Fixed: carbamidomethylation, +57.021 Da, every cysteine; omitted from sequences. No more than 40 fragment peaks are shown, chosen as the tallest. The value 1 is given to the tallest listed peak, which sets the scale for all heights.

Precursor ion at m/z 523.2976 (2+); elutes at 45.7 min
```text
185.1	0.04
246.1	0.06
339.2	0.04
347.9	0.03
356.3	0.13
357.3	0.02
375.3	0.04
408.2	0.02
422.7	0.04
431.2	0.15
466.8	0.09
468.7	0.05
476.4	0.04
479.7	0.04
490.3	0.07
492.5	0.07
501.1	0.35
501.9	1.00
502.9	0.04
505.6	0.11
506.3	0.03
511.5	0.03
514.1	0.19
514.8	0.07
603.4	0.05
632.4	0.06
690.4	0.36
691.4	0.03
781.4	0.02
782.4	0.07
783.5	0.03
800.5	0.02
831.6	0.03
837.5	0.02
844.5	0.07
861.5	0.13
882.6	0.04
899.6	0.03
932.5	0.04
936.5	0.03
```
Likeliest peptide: IAK[Carbamyl]SLDEVK
Probability correct: 0.90
Modifications: carbamylation on K3 | Formula: C45H80N12O16 | Calculated monoisotopic mass: 1044.5815 Da | Precursor mass error: -0.8 ppm | Share of listed intensity explained: 43% | Bond coverage: 8 of 8 | Source protein: Succinate--CoA ligase [ADP-forming] subunit beta (sucC, P80886) | Organism: Bacillus subtilis | Order taken from the database: none
Labelled peaks: 185.1: b(2); 246.1: y(2); 339.2: b(3)-NH3; 356.3: b(3); 375.3: y(3); 431.2: y(7)²⁺; 466.8: y(8)²⁺; 490.3: y(4); 514.1: precursor-H2O²⁺; 603.4: y(5); 690.4: y(6); 691.4: y(6)+i; 782.4: b(7)-H2O; 800.5: b(7); 844.5: y(7)-NH3; 861.5: y(7); 899.6: b(8); 932.5: y(8)

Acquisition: Sample: Bacillus subtilis subsp. subtilis str. 168. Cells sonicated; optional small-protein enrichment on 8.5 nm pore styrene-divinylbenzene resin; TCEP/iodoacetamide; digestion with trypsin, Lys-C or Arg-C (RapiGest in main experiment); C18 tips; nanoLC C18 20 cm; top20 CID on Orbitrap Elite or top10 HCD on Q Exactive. Experimental condition: strain: 168 trp+; material: cells; extract: Lys-C digest; method: LTQ Orbitrap Elite, CID. Protein cleavage by trypsin. For these spectra the fragmentation method was CID. Fragment m/z values are accurate only to about 0.5.